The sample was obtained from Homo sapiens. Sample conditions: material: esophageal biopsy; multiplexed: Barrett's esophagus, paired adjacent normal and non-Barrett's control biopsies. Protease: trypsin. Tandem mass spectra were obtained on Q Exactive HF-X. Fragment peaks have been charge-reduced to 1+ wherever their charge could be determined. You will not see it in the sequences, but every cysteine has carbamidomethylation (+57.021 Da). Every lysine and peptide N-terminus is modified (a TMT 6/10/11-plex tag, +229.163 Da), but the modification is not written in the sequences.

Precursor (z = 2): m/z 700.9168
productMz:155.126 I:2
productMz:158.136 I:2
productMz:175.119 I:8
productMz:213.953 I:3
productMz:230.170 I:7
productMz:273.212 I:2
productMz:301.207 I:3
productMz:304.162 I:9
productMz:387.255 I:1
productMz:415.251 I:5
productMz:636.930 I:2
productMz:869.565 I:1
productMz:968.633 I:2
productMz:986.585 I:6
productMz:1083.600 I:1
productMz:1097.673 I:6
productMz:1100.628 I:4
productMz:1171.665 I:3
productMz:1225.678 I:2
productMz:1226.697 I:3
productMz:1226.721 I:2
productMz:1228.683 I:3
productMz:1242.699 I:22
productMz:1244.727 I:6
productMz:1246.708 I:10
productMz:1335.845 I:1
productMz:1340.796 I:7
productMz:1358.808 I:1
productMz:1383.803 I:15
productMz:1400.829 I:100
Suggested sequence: ANPKVEER [99%]
Modifications: only the fixed ones | Chemical formula: C55[13C]8H107N15[15N]2O18 | Calculated monoisotopic mass: 1399.8189 Da | Error: +0.1 ppm | Intensity explained: 66% | Bond coverage: 6 of 7 | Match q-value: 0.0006 | Source protein: Sciellin (SCEL, O95171) | Position in protein: 276-283 | Species: Homo sapiens | Measured neutral mass: 1399.819 Da | Stretches of unproven order: P3-K4
Interpreted peaks: 175.119 y1, 230.170 cleaved tag, 273.212 a1, 301.207 b1, 304.162 y2, 387.255 a2, 415.251 b2, 869.565 b4, 968.633 b5, 986.585 y6, 1083.600 y7-NH3, 1097.673 b6, 1100.628 y7, 1226.721 b7, 1400.829 precursor